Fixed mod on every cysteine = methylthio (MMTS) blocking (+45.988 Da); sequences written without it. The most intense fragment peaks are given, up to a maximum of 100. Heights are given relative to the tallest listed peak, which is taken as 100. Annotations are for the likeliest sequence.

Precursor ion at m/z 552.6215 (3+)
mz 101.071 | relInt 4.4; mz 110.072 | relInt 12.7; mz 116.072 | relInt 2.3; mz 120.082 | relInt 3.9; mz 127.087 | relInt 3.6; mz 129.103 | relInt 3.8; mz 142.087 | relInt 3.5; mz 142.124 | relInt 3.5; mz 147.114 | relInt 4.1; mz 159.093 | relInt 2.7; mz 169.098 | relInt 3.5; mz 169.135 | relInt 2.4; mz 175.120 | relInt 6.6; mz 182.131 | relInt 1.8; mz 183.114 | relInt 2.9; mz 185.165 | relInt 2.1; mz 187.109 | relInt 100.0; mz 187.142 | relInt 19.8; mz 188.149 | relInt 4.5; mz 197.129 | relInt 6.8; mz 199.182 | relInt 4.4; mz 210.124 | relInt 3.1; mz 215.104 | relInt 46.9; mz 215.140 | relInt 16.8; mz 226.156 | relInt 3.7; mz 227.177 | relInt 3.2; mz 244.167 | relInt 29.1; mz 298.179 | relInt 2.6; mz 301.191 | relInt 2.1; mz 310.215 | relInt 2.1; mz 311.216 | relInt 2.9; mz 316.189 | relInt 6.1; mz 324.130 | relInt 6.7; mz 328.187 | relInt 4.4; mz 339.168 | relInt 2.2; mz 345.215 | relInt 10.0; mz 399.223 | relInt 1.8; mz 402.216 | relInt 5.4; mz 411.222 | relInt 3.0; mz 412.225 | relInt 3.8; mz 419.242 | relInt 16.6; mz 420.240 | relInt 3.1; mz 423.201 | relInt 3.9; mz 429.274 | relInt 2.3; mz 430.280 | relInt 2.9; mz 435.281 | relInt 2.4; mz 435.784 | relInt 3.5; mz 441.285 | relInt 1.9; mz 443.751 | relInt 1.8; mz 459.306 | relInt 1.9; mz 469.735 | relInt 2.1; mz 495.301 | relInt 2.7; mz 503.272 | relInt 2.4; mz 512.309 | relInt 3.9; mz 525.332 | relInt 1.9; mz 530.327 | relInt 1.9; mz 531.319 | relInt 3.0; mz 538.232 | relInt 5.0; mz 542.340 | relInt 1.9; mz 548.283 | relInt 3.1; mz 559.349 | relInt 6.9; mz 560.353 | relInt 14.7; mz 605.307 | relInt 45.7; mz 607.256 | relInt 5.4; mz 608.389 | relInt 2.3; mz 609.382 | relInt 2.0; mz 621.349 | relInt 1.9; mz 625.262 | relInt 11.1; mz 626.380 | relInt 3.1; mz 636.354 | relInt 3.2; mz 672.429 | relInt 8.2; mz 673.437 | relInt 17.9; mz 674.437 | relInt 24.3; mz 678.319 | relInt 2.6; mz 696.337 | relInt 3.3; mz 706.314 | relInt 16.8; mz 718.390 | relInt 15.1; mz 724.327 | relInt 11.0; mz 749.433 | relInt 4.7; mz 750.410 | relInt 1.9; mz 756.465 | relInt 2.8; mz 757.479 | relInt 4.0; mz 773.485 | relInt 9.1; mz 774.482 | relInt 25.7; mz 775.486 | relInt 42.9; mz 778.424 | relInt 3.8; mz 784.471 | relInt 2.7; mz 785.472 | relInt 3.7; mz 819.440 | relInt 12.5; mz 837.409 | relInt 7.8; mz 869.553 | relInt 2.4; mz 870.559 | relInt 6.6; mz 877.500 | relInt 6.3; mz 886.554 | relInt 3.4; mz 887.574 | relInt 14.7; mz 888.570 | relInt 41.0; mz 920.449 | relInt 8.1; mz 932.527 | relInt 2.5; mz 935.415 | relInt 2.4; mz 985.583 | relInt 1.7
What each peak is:
605.307: y5
706.314: b7-18
419.242: y3
718.390: y6
110.072: imm. H
819.440: y7
625.262: b6
724.327: b7
920.449: b9-18
837.409: b8
324.130: b3
175.120: y1
607.256: b6-18
402.216: y3-17
538.232: b5
120.082: imm. F
423.201: b4
696.337: a7
548.283: y4
210.124: y3^2+
932.527: y8
469.735: b9^2+
Sequence: DAHVDSVLTLGEPFR
Confidence in the match: highly likely, 90%
Modified residues: none; Molecular formula: C73H114N20O24; Calculated mass: 1654.8315 Da; Mass error: +6.7 ppm; Backbone bonds with an ion: 11 of 14; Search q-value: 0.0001; Source protein: Atypical kinase COQ8, mitochondrial (COQ8, P27697); Protein's organism: Saccharomyces cerevisiae; Measured neutral mass: 1654.843 Da

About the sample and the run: Species of origin: Saccharomyces cerevisiae. Peptides were produced with trypsin as the protease.